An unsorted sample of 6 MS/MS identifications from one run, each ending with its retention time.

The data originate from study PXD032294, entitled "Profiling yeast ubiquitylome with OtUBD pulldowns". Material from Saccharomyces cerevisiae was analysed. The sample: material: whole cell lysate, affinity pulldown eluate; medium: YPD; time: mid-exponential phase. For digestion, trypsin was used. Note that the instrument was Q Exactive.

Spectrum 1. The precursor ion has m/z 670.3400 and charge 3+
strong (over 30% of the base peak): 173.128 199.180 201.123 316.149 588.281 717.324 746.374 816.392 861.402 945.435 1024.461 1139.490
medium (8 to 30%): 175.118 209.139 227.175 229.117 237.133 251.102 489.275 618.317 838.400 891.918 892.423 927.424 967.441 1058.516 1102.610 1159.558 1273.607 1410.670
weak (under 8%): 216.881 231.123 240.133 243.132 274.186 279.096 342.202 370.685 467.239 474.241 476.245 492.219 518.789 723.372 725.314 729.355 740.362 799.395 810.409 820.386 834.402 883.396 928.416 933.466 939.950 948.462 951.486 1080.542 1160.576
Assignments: 175.118 is y1 +R | 474.241 is y4 +NNA | 588.281 is y5 +N | 717.324 is y6 +E | 816.392 is y7 +V | 945.435 is y8 +E | 1058.516 is y9 +L | 1159.558 is y10 +T | 1273.607 is y11 +N | 1410.670 is y12 +H | 834.402 is y14++ +EK | 891.918 is y15++ +D | 948.462 is y16++ +L | 227.175 is b2 +IL | 342.202 is b3 +D | 951.486 is b8 | 476.245 is b8++ | 927.424 is y8-H2O | 928.416 is y8-NH3 | 883.396 is y15-NH3++ | 939.950 is y16-NH3++ | 933.466 is b8-H2O | 467.239 is b8-H2O++ | 199.180 is a2 | 201.123 is int(LD-CO) | 229.117 is int(LD) | 243.132 is int(LE) | 892.423 is y15++ isotope
Suggested sequence: ILDEKHNTLEVENNNAR, 0.99
Recorded at 52.1 min

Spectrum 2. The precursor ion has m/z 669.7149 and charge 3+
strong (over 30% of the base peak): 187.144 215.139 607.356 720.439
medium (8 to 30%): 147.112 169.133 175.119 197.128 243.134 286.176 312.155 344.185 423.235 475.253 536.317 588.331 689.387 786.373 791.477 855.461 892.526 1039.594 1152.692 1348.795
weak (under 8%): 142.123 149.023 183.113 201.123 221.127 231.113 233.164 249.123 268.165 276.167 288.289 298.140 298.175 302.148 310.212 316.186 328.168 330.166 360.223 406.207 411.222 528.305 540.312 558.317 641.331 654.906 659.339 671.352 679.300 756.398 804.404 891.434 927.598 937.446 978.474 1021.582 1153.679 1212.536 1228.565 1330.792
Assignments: 175.119 is y1 +R | 276.167 is y2 +T | 423.235 is y3 +F | 536.317 is y4 +L | 607.356 is y5 +A | 720.439 is y6 +L | 791.477 is y7 +A | 892.526 is y8 +T | 1039.594 is y9 +F | 1348.795 is y12 +PVI | 243.134 is b2 +LE | 330.166 is b3 +S | 528.305 is b5 +VV | 659.339 is b6 +M | 756.398 is b7 +P | 855.461 is b8 +V | 406.207 is y3-NH3 | 1021.582 is y9-H2O | 1330.792 is y12-H2O | 312.155 is b3-H2O | 411.222 is b4-H2O | 641.331 is b6-H2O | 215.139 is a2 | 169.133 is int(PV-CO) | 197.128 is int(PV) | 221.127 is int(FT-CO) | 231.113 is int(FT-H2O) | 249.123 is int(FT) | 268.165 is int(SVV-H2O) | 286.176 is int(SVV) | 310.212 is int(PVI) | 328.168 is int(VMP)
Suggested sequence: LESVVMPVIFTALALFTR, 0.99
Recorded at 175.5 min

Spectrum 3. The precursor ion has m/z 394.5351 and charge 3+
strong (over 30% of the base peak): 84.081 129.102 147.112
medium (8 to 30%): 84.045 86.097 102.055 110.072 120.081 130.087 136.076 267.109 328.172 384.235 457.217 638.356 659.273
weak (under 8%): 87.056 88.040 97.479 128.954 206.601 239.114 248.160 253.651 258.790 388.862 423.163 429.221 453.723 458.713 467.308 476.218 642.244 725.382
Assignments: 147.112 is y1 +K | 248.160 is y2 +T | 638.356 is y5 +DKF | 725.382 is y6 +S | 328.172 is b3 +RGN | 457.217 is b4 +E | 659.273 is b6 +SD | 129.102 is y1-H2O | 130.087 is y1-NH3 | 253.651 is y4-NH3++ | 642.244 is b6-NH3 | 458.713 is b8-H2O++ | 429.221 is a4 | 388.862 is p-NH3+++ | 84.045 is Imm-E-H2O | 84.081 is Imm-K-NH3 | 87.056 is Imm-N | 88.040 is Imm-D | 102.055 is Imm-E | 120.081 is Imm-F
Suggested sequence: RGNESDKFTK, 0.99
Recorded at 21.8 min

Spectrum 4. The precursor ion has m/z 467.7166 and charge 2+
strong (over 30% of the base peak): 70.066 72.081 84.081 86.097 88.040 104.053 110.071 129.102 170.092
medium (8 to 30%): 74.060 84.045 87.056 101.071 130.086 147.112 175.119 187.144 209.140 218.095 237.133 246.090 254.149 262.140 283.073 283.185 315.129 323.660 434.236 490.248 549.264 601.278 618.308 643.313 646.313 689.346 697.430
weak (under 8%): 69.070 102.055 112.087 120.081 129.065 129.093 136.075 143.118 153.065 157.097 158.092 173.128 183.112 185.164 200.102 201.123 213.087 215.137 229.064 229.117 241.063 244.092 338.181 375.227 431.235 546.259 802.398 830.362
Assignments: 147.112 is y1 +K | 262.140 is y2 +D | 375.227 is y3 +I | 490.248 is y4 +D | 618.308 is y5 +Q | 689.346 is y6 +A | 246.090 is b2 +NM | 129.102 is y1-H2O | 130.086 is y1-NH3 | 601.278 is y5-NH3 | 229.064 is b2-NH3 | 87.056 is a1 | 218.095 is a2 | 315.129 is int(AQD) | 84.045 is Imm-Q-NH3 | 84.081 is Imm-K-NH3 | 86.097 is Imm-L/I | 88.040 is Imm-D | 101.071 is Imm-Q | 104.053 is Imm-M
Suggested sequence: NMAQDIDK, 0.99
Recorded at 40.9 min

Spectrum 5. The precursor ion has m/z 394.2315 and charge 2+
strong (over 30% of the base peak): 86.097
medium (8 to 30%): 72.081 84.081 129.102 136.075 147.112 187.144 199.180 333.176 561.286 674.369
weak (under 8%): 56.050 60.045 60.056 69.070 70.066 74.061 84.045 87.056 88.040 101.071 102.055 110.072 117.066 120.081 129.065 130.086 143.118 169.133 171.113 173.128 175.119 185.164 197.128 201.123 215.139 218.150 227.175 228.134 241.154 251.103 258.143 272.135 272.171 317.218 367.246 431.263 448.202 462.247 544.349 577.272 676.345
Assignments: 147.112 is y1 +K | 333.176 is y3 +GE | 448.202 is y4 +D | 561.286 is y5 +L | 674.369 is y6 +L | 227.175 is b2 +IL | 129.102 is y1-H2O | 130.086 is y1-NH3 | 258.143 is y2-H2O | 199.180 is a2 | 84.045 is Imm-E-H2O | 84.081 is Imm-K-NH3 | 86.097 is Imm-L/I | 88.040 is Imm-D | 102.055 is Imm-E
Suggested sequence: ILLDGEK, 0.99
Recorded at 54.7 min

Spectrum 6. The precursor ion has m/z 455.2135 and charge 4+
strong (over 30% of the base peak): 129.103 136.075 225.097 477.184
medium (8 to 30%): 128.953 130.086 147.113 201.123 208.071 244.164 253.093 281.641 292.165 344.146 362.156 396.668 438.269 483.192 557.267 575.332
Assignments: 147.113 is y1 +K | 438.269 is y3 +YK | 575.332 is y4 +H | 557.267 is y9++ | 225.097 is b2 +SH | 362.156 is b3 +H | 477.184 is b4 +D | 396.668 is b7++ +IDS | 129.103 is y1-H2O | 130.086 is y1-NH3 | 344.146 is b3-H2O | 253.093 is int(HD) | 292.165 is int(YK) | 136.075 is Imm-Y
Suggested sequence: SHHDIDSDHAQHYKK, 0.99
Recorded at 19.4 min